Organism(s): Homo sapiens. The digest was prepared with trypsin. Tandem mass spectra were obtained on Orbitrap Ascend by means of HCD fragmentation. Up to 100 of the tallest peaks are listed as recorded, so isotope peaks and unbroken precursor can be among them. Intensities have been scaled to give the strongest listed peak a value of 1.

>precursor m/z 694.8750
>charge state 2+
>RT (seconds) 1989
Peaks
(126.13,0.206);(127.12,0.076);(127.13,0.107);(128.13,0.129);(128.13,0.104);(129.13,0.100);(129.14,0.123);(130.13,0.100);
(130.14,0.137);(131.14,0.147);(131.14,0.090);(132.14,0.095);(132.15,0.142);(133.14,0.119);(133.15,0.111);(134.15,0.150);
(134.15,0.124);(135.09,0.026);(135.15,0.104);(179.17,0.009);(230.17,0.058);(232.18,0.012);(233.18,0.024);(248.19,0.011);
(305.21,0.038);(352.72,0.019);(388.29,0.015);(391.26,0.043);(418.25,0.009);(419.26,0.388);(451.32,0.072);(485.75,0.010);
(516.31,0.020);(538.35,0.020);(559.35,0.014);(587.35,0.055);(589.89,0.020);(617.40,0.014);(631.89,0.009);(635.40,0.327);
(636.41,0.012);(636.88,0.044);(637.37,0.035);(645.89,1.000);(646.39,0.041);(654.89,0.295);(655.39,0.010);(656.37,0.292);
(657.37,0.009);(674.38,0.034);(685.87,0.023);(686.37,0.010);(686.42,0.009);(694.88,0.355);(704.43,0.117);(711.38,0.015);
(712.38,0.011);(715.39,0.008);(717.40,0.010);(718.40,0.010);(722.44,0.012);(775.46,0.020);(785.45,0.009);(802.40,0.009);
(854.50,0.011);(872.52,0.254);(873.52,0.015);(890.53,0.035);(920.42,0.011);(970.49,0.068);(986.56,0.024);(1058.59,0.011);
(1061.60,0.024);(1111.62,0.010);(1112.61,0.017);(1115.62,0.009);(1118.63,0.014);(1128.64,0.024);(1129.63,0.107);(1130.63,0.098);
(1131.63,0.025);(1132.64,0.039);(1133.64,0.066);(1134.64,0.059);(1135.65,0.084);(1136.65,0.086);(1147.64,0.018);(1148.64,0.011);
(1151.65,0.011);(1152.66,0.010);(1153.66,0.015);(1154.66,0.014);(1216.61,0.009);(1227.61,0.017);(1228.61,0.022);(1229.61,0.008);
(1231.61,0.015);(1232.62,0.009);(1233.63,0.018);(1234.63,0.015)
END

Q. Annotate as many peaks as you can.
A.
* 451.32 = y1 +K(tmtpro)
* 538.35 = y2 +S
* 635.40 = y3 +P
* 802.40 = y4 +S(ph)
* 970.49 = y6 +PA
* 485.75 = y6 2+
* 419.26 = b1 +(tmtpro)-N
* 516.31 = b2 +P
* 587.35 = b3 +A
* 617.40 = y3-H2O
* 704.43 = y4-H3PO4
* 352.72 = y4-H3PO4 2+
* 775.46 = y5-H3PO4
* 872.52 = y6-H3PO4
* 656.37 = b4-H3PO4
* 920.42 = b6-H2O
* 391.26 = a1
* 559.35 = a3
* 645.89 = precursor-H3PO4 2+
* 685.87 = precursor-H2O 2+
* 694.88 = precursor 2+
* 305.21 = cleaved tag
* 126.13 = tag reporter
* 127.12 = tag reporter
* 127.13 = tag reporter
* 128.13 = tag reporter
* 128.13 = tag reporter
* 129.13 = tag reporter
* 129.14 = tag reporter
* 130.13 = tag reporter
* 130.14 = tag reporter
* 131.14 = tag reporter
* 131.14 = tag reporter
* 132.14 = tag reporter
* 132.15 = tag reporter
* 133.14 = tag reporter
* 133.15 = tag reporter
* 134.15 = tag reporter
* 134.15 = tag reporter
* 135.15 = tag reporter
* 636.41 = y3 M+1
* 646.39 = precursor-H3PO4 2+ M+1
* 657.37 = b4-H3PO4 M+1
* 686.37 = precursor-H2O 2+ M+1
* 873.52 = y6-H3PO4 M+1

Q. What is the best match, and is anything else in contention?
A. (tmtpro)-NPAS(ph)PSK(tmtpro) (0.99)